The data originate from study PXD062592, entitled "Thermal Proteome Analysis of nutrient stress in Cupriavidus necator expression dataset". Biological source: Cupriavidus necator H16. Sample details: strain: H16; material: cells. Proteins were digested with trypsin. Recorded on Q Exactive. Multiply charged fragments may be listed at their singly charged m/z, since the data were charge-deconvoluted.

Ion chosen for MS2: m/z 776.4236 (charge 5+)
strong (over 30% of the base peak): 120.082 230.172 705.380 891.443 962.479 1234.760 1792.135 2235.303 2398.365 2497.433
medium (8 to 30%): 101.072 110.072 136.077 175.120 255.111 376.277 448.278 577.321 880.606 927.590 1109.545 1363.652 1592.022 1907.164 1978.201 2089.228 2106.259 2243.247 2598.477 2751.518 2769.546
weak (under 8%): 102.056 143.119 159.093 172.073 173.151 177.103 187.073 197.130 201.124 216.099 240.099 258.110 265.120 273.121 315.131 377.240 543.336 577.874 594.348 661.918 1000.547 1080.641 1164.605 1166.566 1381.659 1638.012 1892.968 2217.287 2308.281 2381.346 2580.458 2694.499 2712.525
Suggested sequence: [TMT6plex]-FAEQADAFGNTVYEQADSLK[TMT6plex]PAADK[TMT6plex]FK[TMT6plex] (0.99)
Calculated monoisotopic mass: 3877.0709 Da
Error: +2.7 ppm
Bond coverage: 20 of 26
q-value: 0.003
Observed mass: 3877.082 Da
Order not shown by the fragments: A5-D6, S18-L19, P21-D24, K25-F26
Fragment ions:
101.072,immonium Q
102.056,immonium E
120.082,immonium F
136.077,immonium Y
172.073,internal-GN
187.073,internal-AD
201.124,internal-TV
216.099,internal-NT
230.172,intact tag
240.099,internal-EQ-H2O
255.111,internal-GNT-H2O
258.110,internal-EQ
273.121,internal-GNT
315.131,internal-QAD
376.277,y1
377.240,b1
448.278,b2
577.321,b3
705.380,b4
880.606,y3
891.443,b6
962.479,b7
1109.545,b8
1166.566,b9
1234.760,y7
1363.652,b11-H2O
1381.659,b11
1592.022,y8
1792.135,y10
1907.164,y11
1978.201,y12
2089.228,y13-NH3
2106.259,y13
2217.287,y14-H2O
2235.303,y14
2381.346,y15-NH3
2398.365,y15
2497.433,y16
2580.458,y17-H2O
2598.477,y17
2694.499,y18-H2O
2712.525,y18
2751.518,y19-H2O
2769.546,y19